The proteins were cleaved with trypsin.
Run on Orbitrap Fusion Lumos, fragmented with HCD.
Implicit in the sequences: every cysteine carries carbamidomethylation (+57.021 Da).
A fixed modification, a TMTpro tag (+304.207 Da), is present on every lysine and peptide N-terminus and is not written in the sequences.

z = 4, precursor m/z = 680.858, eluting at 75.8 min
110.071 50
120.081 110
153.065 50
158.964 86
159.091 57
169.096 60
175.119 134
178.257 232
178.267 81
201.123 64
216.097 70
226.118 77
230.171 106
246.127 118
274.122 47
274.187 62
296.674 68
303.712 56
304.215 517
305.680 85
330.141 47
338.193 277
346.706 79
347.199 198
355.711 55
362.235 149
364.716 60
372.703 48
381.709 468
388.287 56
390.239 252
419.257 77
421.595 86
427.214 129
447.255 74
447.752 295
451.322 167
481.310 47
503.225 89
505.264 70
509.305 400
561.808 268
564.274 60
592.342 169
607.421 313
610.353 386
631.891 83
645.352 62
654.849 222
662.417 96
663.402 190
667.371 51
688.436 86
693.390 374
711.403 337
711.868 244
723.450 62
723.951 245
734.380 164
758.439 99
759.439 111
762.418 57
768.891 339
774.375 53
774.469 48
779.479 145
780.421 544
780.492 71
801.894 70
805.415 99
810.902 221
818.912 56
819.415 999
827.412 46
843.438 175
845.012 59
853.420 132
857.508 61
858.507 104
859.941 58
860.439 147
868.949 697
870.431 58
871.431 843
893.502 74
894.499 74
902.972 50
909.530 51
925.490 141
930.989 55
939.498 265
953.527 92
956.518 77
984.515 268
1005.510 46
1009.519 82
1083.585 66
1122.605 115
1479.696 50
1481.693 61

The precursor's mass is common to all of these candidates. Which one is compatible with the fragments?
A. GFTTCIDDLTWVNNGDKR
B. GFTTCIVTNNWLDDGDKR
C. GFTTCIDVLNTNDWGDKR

GFTTCIVTNNWLDDGDKR, labeled B. Number of matched b and y ions: 16 for A, 24 for B and 14 for C.

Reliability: 0.99
What each peak is: 120.08 = Imm-F, 159.09 = Imm-W, 175.12 = y1, 201.12 = int. VT, 216.10 = int. TN, 246.13 = int. CI-28, 274.12 = int. CI, 304.22 = y2^2, 330.14 = int. TNN, 362.24 = b1, 390.24 = y4^2, 447.75 = y5^2, 481.31 = a2, 505.26 = y6^2, 509.31 = b2, 561.81 = y7^2, 592.34 = b3-18, 607.42 = y2, 610.35 = b3, 654.85 = y8^2, 693.39 = b4-18, 711.40 = b4, 711.87 = y9^2, 768.89 = y10^2, 810.90 = y11-17^2, 819.42 = y11^2, 843.44 = a5, 853.42 = b5-18, 859.94 = y12-18^2, 860.44 = y12-17^2, 868.95 = y12^2, 871.43 = b5, 894.50 = y5, 925.49 = y13^2, 956.52 = a6, 984.52 = b6, 1005.51 = y14^2, 1009.52 = y6, 1083.59 = b7, 1122.61 = y7